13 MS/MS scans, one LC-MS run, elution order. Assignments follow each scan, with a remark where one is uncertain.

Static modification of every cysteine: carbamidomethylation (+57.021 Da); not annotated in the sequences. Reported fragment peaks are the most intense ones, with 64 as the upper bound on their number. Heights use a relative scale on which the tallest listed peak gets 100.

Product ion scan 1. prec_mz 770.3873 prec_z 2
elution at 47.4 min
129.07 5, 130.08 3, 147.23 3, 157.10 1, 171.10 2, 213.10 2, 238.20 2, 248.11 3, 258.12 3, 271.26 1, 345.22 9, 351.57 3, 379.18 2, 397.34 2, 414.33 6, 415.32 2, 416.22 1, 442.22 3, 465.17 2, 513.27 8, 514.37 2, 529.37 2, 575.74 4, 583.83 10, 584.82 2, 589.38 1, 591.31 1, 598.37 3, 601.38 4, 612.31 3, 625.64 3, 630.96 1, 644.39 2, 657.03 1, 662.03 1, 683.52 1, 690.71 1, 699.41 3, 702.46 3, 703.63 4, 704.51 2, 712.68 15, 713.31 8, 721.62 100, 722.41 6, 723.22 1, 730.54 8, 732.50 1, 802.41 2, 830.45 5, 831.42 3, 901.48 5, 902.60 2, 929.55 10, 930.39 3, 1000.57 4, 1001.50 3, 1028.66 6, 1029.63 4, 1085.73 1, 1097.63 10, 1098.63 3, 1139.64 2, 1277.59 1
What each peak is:
  147.23 y1 +K
  248.11 y2 +T
  345.22 y3 +P
  601.38 b5
  702.46 b6 +T
  830.45 b7 +Q
  929.55 b8 +V
  1028.66 b9 +V
  414.33 y4-H3PO4
  513.27 y5-H3PO4
  612.31 y6-H3PO4
  1097.63 b10-H3PO4
  802.41 a7
  901.48 a8
  1000.57 a9
  721.62 precursor-H3PO4++
  415.32 y4-H3PO4 isotope
  514.37 y5-H3PO4 isotope
  831.42 b7 isotope
  930.39 b8 isotope
  1029.63 b9 isotope
  1098.63 b10-H3PO4 isotope
Peptide matches:
* RNTTQTQVVS(ph)PTK [99%]
Modifications: phosphorylation on S10; Explained intensity: 61%; Source protein: Spindle pole body component 110 (SPC110, P32380); Measured neutral mass: 1538.760 Da

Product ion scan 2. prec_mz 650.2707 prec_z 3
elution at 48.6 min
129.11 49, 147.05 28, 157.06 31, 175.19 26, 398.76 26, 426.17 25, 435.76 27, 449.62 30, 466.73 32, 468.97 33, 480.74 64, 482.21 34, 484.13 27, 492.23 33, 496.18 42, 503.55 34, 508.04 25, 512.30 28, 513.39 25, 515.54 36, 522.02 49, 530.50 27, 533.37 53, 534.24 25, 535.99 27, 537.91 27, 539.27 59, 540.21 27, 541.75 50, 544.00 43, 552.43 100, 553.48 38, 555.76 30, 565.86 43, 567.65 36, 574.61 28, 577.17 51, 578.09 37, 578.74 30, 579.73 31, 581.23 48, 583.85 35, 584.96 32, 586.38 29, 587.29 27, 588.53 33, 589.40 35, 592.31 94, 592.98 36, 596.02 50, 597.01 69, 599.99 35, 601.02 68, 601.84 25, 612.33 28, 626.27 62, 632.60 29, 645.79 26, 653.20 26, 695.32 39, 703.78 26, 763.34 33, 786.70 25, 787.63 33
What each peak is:
  175.19 y1 +R
  539.27 y4 +YSN
  626.27 y5 +S
  763.34 y6 +H
  597.01 y10++
  703.78 y12++ +TL
  565.86 y15+++ +SSN
  787.63 b14++
  484.13 b9-H2O++
  157.06 b2-H3PO4 or y1-H2O
  653.20 y11++ or b12-H2O++
  540.21 y4 isotope
Peptide matches:
* SS(ph)SSNTLNNNSHSYSNR [50%]
* S(ph)SSSNTLNNNSHSYSNR [30%]
* SSS(ph)SNTLNNNSHSYSNR [10%]
* SSSS(ph)NTLNNNSHSYSNR [5%]
Source protein: Arrestin-related trafficking adapter 5 (ART5, P53244); Measured neutral mass: 1947.790 Da

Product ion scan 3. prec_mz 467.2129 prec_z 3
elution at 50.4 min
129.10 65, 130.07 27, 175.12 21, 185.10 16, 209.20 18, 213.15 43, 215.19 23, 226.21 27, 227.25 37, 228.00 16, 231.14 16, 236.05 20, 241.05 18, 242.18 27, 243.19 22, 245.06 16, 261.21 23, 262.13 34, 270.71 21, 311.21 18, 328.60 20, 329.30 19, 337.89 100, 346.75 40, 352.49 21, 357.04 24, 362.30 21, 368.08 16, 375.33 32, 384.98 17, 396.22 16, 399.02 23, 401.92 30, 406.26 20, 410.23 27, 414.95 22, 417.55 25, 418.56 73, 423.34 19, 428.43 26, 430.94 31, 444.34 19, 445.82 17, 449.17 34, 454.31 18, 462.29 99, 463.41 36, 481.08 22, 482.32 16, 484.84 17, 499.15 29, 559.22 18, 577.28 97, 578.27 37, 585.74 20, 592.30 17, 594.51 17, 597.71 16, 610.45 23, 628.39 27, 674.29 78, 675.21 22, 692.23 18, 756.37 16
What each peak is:
  175.12 y1 +R
  262.13 y2 +S
  375.33 y3 +L
  462.29 y4 +S
  577.28 y5 +D
  674.29 y6 +P
  337.89 y6++
  213.15 b3++ +KES(ph)
  559.22 y5-H2O
  463.41 y4 isotope
  578.27 y5 isotope
  675.21 y6 isotope
Peptide matches:
* KES(ph)TAEPDSLSR [70%]
* KEST(ph)AEPDSLSR [25%]
Source protein: Nucleus-vacuole junction protein 1 (NVJ1, P38881); Measured neutral mass: 1398.617 Da

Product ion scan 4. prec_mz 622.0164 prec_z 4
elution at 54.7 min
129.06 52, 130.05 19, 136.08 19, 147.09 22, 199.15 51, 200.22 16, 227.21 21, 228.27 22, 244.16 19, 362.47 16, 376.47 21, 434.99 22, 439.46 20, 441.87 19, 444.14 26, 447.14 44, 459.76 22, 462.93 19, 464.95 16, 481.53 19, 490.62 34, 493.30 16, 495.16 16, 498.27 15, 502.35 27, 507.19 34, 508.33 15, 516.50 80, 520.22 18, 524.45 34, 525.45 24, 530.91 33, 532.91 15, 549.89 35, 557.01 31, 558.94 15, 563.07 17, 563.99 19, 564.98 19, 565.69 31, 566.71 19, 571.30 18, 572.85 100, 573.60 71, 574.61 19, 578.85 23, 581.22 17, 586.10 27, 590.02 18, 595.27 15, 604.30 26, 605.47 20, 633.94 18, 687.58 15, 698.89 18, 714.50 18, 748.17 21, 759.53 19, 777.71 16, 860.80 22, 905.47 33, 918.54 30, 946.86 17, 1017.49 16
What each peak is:
  147.09 y1 +K
  447.14 y4 +ATK
  565.69 y10++
  777.71 y13++ +ENT(ph)
  530.91 b10++
  129.06 y1-H2O
  578.85 b11-H2O++
Peptide matches:
* MGSTS(ph)ATSKENT(ph)PEQDDVATKK [25%]
* MGSTSATS(ph)KENT(ph)PEQDDVATKK [20%]
* MGST(ph)SATSKENT(ph)PEQDDVATKK [15%]
* MGSTSAT(ph)SKENT(ph)PEQDDVATKK [15%]
* other [25%]
Measured neutral mass: 2484.036 Da

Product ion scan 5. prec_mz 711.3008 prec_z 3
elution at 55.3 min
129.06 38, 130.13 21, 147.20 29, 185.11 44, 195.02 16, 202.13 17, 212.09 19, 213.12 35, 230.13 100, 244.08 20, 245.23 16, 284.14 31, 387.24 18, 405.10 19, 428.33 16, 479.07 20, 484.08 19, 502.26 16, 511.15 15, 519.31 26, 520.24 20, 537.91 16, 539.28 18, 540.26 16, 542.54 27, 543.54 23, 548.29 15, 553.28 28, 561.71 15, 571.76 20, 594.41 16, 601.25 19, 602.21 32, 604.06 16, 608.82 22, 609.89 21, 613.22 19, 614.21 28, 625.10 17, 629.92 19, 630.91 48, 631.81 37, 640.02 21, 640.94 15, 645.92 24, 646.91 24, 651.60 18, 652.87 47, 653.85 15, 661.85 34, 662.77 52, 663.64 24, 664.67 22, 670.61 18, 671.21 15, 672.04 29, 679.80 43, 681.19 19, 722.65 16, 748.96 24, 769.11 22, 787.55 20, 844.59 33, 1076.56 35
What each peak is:
  147.20 y1 +K
  405.10 y3 +EE
  519.31 y4 +N
  1076.56 y9
  602.21 y15+++
  230.13 b2 +DN
  129.06 y1-H2O
  387.24 y3-H2O
  502.26 y4-NH3
  212.09 b2-H2O
  213.12 b2-NH3
  202.13 a2
Peptide matches:
* DNVDETS(ph)SKSENNINEEK [45%]
* DNVDETSS(ph)KSENNINEEK [25%]
* DNVDET(ph)SSKSENNINEEK [25%]
Source protein: Uncharacterized protein YFR016C (YFR016C, P43597); Measured neutral mass: 2130.881 Da

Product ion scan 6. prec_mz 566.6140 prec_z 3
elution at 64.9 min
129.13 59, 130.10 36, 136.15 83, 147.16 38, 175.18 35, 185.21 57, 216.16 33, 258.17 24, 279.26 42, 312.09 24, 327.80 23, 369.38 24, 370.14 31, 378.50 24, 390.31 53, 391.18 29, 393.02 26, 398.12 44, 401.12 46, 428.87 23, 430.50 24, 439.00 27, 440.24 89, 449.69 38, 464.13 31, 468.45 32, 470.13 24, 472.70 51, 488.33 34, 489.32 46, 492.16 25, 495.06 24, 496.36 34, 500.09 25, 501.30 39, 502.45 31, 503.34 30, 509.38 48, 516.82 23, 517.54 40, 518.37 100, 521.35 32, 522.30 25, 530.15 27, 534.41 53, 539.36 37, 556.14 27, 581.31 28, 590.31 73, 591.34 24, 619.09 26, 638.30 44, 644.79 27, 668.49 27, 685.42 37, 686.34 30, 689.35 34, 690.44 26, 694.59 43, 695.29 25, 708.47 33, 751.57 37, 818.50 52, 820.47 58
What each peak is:
  147.16 y1 +K
  390.31 y3 +KD
  518.37 y4 +Q
  818.50 y7 +QAT
  539.36 y10++ +AST
  129.13 y1-H2O
  534.41 precursor-H3PO4+++
Peptide matches:
* QPIT(ph)TASTQATQKDK [55%]
* QPITT(ph)ASTQATQKDK [20%]
* QPITTAS(ph)TQATQKDK [20%]
* QPITTAST(ph)QATQKDK [5%]
Source protein: Mating hormone A-factor 2 (MFA2, P34166); Measured neutral mass: 1696.820 Da

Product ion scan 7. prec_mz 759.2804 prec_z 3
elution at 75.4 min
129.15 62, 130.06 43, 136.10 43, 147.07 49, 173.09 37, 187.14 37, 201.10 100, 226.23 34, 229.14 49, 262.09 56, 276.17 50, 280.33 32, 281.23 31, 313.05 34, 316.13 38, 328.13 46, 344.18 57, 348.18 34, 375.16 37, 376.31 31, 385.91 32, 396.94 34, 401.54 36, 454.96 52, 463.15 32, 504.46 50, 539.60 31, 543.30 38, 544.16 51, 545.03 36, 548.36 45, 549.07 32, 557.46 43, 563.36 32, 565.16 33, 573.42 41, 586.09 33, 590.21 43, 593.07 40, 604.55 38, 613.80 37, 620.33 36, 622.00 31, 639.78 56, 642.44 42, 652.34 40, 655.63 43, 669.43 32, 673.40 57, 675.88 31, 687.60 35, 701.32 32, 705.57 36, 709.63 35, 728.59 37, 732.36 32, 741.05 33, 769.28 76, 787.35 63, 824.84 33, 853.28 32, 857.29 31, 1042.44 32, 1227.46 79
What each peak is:
  147.07 y1 +K
  262.09 y2 +D
  375.16 y3 +L
  229.14 b2 +VE
  344.18 b3 +D
  544.16 b5 +AE
  586.09 b9++
  201.10 a2
  316.13 a3
  136.10 Imm-Y
Peptide matches:
* VEDAEYES(ph)S(ph)DDEDEKLDK [35%]
* VEDAEY(ph)ESS(ph)DDEDEKLDK [30%]
* VEDAEY(ph)ES(ph)SDDEDEKLDK [25%]
Source protein: rRNA biogenesis protein RRP5 (RRP5, Q05022); Measured neutral mass: 2274.819 Da

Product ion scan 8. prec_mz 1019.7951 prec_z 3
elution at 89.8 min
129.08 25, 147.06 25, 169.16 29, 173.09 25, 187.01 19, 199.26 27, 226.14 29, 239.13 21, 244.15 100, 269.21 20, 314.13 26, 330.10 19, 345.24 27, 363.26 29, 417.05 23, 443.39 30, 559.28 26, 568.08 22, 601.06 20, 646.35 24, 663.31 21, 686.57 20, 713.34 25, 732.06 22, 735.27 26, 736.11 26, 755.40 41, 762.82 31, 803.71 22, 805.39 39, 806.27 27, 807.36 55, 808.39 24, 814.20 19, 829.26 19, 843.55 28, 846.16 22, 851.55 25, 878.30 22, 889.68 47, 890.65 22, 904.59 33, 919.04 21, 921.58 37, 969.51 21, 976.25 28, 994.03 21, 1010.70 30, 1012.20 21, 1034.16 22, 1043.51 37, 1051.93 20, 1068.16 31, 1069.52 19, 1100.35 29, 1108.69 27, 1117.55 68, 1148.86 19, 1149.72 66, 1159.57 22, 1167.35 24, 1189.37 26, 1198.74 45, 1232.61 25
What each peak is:
  147.06 y1 +K
  244.15 y2 +P
  345.24 y3 +T
  173.09 y3++
  559.28 y5 +LT
  755.40 y7 +PV
  1069.52 y9 +M(ox)S(ph)
  1149.72 y20++
  187.01 b2 +AD
  663.31 b6
  1068.16 b19++
  129.08 y1-H2O
  226.14 y2-H2O
  994.03 y18-H3PO4++
  1100.35 y19++ or y20-H3PO4++
Peptide matches:
* ADFTNNPVNGYNESDHGRM(ox)S(ph)PVLTTPK [80%]
* ADFTNNPVNGYNES(ph)DHGRM(ox)SPVLTTPK [15%]
Source protein: DBF2 kinase activator protein MOB1 (MOB1, P40484); Measured neutral mass: 3056.363 Da

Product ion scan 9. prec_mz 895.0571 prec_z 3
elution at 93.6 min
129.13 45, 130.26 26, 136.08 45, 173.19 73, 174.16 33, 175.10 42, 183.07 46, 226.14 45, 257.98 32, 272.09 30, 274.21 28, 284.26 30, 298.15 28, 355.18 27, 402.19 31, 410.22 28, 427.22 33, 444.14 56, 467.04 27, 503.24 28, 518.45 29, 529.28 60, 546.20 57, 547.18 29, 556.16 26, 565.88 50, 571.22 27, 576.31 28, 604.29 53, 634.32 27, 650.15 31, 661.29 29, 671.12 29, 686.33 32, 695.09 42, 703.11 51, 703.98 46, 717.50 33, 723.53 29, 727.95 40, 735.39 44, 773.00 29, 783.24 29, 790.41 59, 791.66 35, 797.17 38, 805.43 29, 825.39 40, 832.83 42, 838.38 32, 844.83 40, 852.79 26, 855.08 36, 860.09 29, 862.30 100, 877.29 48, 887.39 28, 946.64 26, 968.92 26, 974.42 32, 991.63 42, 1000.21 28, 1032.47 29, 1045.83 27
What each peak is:
  175.10 y1 +R
  402.19 y3 +IN
  503.24 y4 +T
  604.29 y5 +T
  790.41 y7 +SV
  877.29 y8 +S
  844.83 y15++
  272.09 b3 +TVA
  855.08 b17-H3PO4++
  173.19 a2
  991.63 y9 or b20-H3PO4++
  862.30 precursor-H3PO4+++
Peptide matches:
* TVAADQS(ph)ATAPSS(ph)PTM(ox)NSSVTTINR [20%]
* TVAADQSATAPS(ph)S(ph)PTM(ox)NSSVTTINR [15%]
* T(ph)VAADQSATAPSS(ph)PTM(ox)NSSVTTINR [10%]
* TVAADQSAT(ph)APSS(ph)PTM(ox)NSSVTTINR [10%]
* other [45%]
Measured neutral mass: 2682.149 Da

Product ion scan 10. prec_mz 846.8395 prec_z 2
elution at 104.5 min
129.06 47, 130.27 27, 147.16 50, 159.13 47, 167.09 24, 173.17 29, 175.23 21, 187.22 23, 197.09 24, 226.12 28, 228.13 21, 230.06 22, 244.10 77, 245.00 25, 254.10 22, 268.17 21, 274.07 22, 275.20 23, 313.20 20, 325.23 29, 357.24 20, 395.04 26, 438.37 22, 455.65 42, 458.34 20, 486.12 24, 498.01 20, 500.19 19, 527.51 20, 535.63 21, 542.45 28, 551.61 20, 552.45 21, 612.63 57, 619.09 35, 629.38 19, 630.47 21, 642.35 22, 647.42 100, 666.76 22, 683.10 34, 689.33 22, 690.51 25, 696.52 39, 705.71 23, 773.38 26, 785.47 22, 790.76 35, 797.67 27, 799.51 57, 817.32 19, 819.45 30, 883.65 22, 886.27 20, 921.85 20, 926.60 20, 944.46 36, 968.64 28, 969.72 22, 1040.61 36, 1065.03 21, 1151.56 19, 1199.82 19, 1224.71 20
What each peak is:
  147.16 y1 +K
  244.10 y2 +P
  1224.71 y11
  773.38 y14++ +GS(ph)P
  129.06 y1-H2O
  226.12 y2-H2O
  438.37 y4-NH3
  968.64 y9-H3PO4
  187.22 b2-H2O
  274.07 b3-H3PO4
  458.34 b5-H3PO4
  612.63 y12-H3PO4++ or y11++
  969.72 y9-H3PO4 isotope
Peptide matches:
* FGS(ph)PSASDIES(ph)PNPK [45%]
* FGS(ph)PSAS(ph)DIESPNPK [30%]
* FGS(ph)PS(ph)ASDIESPNPK [10%]
* FGSPS(ph)ASDIES(ph)PNPK [5%]
Source protein: Regulator of V-ATPase in vacuolar membrane protein 1 (RAV1, P47104); Measured neutral mass: 1691.664 Da

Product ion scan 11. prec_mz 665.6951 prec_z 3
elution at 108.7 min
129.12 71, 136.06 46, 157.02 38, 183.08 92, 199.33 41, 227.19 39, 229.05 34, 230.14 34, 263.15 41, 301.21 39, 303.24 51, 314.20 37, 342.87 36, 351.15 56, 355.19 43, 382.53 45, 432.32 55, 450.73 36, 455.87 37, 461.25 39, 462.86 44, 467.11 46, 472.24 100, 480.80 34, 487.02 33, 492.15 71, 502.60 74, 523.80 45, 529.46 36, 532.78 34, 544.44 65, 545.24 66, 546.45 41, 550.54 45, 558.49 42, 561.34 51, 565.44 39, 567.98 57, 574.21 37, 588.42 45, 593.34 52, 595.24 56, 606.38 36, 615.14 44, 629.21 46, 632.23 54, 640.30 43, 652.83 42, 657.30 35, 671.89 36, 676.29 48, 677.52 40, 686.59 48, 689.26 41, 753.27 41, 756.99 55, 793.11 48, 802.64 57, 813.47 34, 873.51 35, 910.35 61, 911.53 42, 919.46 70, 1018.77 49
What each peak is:
  561.34 y5
  689.26 y6 +Q
  802.64 y7 +I
  873.51 y8 +A
  487.02 y9++ +V
  230.14 b2 +KT
  910.35 b8
  455.87 b8++
  911.53 b8 isotope
Peptide matches:
* KTS(ph)VTQGQLVAIQAELTK [45%]
* KTSVT(ph)QGQLVAIQAELTK [25%]
* KT(ph)SVTQGQLVAIQAELTK [25%]
Source protein: Protein BIM1 (BIM1, P40013); Measured neutral mass: 1994.063 Da

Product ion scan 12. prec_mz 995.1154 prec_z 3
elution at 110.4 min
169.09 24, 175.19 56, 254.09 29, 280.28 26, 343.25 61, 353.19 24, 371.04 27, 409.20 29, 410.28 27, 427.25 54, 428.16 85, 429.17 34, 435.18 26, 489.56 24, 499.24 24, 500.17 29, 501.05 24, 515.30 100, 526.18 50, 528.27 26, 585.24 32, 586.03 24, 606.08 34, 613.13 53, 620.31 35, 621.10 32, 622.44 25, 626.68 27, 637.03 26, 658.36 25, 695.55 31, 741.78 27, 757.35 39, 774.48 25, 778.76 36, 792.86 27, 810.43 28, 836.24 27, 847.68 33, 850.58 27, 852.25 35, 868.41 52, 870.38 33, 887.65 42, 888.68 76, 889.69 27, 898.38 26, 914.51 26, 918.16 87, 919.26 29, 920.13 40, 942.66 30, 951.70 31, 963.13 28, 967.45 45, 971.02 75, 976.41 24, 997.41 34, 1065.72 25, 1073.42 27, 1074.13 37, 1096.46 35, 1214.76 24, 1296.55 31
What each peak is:
  175.19 y1 +R
  429.17 y3 +SS(ph)
  526.18 y4 +P
  343.25 b3 +RAD
  528.27 b5 +QG
  868.41 b8 +PQD
  435.18 b8++
  997.41 b9 +E
  499.24 b9++
  1096.46 b10 +V
  1296.55 b12 +EA
  428.16 y4-H3PO4
  515.30 y5-H3PO4
  613.13 y5 or b11++
Peptide matches:
* RADQGPQDEVEATQMNDLTSAISPSS(ph)R [45%]
* RADQGPQDEVEATQMNDLTSAISPS(ph)SR [40%]
* other [15%]
Source protein: General amino acid permease AGP1 (AGP1, P25376); Measured neutral mass: 2982.324 Da

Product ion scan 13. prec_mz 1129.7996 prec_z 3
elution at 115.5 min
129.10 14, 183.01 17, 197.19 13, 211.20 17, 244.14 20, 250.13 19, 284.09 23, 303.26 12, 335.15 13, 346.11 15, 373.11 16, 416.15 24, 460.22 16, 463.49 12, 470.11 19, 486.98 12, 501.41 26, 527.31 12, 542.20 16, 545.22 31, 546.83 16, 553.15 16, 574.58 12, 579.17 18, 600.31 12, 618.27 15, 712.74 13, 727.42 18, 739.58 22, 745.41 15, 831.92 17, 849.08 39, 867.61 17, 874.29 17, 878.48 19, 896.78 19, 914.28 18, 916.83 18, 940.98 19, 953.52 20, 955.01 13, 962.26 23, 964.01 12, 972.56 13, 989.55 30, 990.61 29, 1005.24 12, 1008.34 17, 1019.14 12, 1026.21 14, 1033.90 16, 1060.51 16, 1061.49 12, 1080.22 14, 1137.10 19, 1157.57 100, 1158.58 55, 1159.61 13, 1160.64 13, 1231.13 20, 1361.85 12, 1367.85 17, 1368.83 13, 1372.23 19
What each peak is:
  303.26 y2 +QR
  416.15 y3 +L
  545.22 y4 +E
  745.41 y6 +EA
  874.29 y7 +E
  989.55 y8 +D
  1060.51 y9 +A
  1157.57 y10 +P
  1367.85 y12 +PL
  1005.24 b9
  527.31 y4-H2O
  727.42 y6-H2O
  849.08 y15-H3PO4++
  618.27 b5-NH3
  373.11 b3-H2O or y6++
  1061.49 y9 isotope
  1158.58 y10 isotope
  1368.83 y12 isotope
Peptide matches:
* FQDDEQNAGEDDNDIM(ox)S(ph)PLPADEEAELQR [90%]
Modifications: oxidation on M16 and phosphorylation on S17; Explained intensity: 37%; Source protein: DNA replication licensing factor MCM3 (MCM3, P24279); Measured neutral mass: 3386.377 Da

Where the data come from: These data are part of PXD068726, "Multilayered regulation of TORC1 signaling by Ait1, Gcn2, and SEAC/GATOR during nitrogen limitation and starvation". Species: Saccharomyces cerevisiae. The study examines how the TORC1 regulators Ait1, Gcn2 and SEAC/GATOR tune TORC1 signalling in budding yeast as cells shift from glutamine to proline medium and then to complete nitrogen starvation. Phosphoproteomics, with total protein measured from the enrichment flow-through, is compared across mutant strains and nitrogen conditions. Proteolytic enzyme: trypsin. Instrument of acquisition: Orbitrap Fusion Lumos. Expect fragment mass errors of up to 0.5 m/z.